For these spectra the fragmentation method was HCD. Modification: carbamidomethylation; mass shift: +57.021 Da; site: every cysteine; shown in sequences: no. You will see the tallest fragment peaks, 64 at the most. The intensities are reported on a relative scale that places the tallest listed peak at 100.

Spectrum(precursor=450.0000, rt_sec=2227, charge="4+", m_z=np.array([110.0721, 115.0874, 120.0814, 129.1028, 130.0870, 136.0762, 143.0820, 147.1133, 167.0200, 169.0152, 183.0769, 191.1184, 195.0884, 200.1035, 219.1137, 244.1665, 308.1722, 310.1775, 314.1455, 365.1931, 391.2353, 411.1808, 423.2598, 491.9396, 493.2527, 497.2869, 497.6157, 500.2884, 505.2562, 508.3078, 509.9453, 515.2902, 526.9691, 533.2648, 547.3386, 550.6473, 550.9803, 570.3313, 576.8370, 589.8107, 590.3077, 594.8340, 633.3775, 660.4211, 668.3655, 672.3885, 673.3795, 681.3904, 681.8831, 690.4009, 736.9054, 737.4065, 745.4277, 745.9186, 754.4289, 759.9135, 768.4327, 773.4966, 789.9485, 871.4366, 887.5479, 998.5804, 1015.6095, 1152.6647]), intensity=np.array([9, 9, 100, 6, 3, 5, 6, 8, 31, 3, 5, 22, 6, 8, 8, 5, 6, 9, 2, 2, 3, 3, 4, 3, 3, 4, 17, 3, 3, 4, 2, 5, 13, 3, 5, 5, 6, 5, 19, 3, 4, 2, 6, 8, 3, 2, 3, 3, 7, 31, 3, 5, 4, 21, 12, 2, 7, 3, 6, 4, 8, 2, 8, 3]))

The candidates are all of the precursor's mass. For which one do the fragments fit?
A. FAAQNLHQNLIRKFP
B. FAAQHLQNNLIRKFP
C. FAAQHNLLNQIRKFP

A, i.e. FAAQNLHQNLIRKFP.

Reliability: 0.90
Labelled peaks: 110.0721 = Imm-H; 115.0874 = internal-AA-CO; 120.0814 = Imm-F; 143.0820 = internal-AA; 191.1184 = a2; 200.1035 = internal-AQ; 219.1137 = b2; 314.1455 = internal-AQN; 365.1931 = internal-NLH; 391.2353 = y3; 493.2527 = internal-QNLH; 508.3078 = y8²⁺; 526.9691 = y13³⁺; 547.3386 = y4; 550.6473 = y14³⁺; 550.9803 = y14³⁺ M+1; 576.8370 = y9²⁺; 633.3775 = y10²⁺; 660.4211 = y5; 681.8831 = y11-NH3²⁺; 690.4009 = y11²⁺; 745.9186 = y12-NH3²⁺; 754.4289 = y12²⁺; 789.9485 = y13²⁺; 887.5479 = y7; 998.5804 = y8-NH3; 1015.6095 = y8; 1152.6647 = y9